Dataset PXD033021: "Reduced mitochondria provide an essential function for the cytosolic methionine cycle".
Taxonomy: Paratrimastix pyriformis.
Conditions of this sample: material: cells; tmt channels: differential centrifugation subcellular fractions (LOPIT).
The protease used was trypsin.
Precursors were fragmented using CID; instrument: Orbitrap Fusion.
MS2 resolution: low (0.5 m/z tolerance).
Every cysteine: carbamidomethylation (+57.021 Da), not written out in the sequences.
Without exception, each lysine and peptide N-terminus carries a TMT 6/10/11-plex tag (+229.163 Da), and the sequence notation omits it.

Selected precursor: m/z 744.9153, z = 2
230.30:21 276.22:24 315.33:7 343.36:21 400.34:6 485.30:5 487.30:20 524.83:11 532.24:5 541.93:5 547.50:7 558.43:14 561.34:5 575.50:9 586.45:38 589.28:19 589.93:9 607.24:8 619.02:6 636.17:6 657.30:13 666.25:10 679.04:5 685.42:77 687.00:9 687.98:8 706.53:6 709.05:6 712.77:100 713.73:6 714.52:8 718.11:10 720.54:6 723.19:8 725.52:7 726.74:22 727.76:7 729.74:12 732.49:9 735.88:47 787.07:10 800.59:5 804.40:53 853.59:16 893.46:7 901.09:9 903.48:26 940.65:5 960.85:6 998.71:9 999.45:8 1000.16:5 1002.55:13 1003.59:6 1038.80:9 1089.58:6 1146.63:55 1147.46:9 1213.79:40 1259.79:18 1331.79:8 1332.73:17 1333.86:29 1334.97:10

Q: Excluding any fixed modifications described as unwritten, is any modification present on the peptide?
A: Nope.

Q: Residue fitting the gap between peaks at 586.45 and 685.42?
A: The gap equals 98.97 and corresponds to valine (V), which has a residue mass of 99.07.

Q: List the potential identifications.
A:
- IGSVVPASSGETR [near certain]

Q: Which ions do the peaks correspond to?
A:
276.22,y2
315.33,a1
343.36,b1
400.34,b2
487.30,b3
532.24,y5-NH3
558.43,a4
586.45,b4
685.42,b5
735.88,prec-H2O++
804.40,y8
853.59,b7
903.48,y9
940.65,b8
1002.55,y10
1003.59,y10 13C
1089.58,y11
1146.63,y12
1147.46,y12 13C
1213.79,b11